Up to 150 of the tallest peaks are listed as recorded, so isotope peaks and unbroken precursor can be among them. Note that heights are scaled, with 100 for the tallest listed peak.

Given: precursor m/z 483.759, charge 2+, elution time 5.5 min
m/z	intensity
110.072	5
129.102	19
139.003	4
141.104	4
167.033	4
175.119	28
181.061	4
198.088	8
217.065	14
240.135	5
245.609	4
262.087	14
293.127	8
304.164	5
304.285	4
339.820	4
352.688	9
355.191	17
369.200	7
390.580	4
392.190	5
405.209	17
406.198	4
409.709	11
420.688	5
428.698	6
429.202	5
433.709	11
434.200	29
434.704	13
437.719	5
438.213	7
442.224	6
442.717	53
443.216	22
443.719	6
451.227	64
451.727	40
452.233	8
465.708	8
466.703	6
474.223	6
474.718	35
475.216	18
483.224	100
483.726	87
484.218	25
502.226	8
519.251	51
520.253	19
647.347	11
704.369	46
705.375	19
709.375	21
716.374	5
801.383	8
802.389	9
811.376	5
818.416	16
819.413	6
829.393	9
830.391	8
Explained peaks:
175.119,y1
369.200,y3
709.375,y6
355.191,b3
240.135,b2-H2O
110.072,imm H
Peptide matches:
1. KEPKDHGR 90%
Formula: C40H67N15O13
Theoretical neutral mass: 965.5043 Da
Explained intensity: 8%
Organism: Akkermansia muciniphila
Neutral mass: 965.503 Da
Order not fixed by the main ion series: K1-E2, K4-D5, H6-G7
Apparently also in the isolation window: M[Oxidation]NGKNTER (2+, m/z 483.23): b2 262.087, y2 304.164, y3 405.209, y4 519.251, y5 647.347, y6 704.369, y7 818.416

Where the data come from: The origin of the sample is Akkermansia muciniphila ATCC BAA-835. The sample: strain: MucT (ATCC BAA-835); material: cells; medium: basal medium; treatment: vehicle control; time: 21 h. Proteins were cut into peptides with trypsin. MS instrument: Orbitrap Exploris 480 | fragmentation: HCD.